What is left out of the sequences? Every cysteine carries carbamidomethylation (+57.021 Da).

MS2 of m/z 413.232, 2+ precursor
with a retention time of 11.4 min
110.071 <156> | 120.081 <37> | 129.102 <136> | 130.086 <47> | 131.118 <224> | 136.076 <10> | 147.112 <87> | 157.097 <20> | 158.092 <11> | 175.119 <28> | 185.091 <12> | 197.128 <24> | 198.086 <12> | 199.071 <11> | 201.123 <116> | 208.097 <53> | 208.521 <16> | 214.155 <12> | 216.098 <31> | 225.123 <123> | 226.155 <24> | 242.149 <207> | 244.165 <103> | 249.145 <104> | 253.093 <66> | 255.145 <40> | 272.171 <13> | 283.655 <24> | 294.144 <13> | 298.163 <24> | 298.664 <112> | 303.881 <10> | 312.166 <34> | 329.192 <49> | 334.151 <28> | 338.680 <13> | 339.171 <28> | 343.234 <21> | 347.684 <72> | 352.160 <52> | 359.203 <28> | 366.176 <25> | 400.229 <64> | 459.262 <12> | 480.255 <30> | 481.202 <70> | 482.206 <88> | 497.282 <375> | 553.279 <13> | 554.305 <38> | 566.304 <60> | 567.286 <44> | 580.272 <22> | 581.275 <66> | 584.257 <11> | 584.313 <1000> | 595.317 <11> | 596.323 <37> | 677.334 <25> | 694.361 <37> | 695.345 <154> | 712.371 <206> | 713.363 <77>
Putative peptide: IQSPAGPR
Conf.: almost certain
PTMs: none; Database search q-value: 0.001; Order not shown by the fragments: none
Ions assigned: y1+ (175.119), y2+ (272.171), y3+ (329.192), y4+ (400.229), y5+ (497.282), y5++ (249.145), y6+ (584.313), y7+ (712.371), b2+ (242.149), y1-NH3+ (158.092), y2-NH3+ (255.145), y3-NH3+ (312.166), y5-NH3+ (480.255), y6-H2O+ (566.304), y6-NH3+ (567.286), y6-H2O++ (283.655), y7-H2O+ (694.361), y7-NH3+ (695.345), y7-H2O++ (347.684), b2-NH3+ (225.123), a2+ (214.155), internal-SP-CO (157.097), internal-SP (185.091), internal-QS-H2O (198.086), internal-QS (216.098)

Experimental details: The analysed material came from Homo sapiens. Sample details: material: right atrium biopsy; clinical group: mitral valve regurgitation; fraction: 8. Digestion enzyme: trypsin. Instrument = Q Exactive; fragmentation = HCD.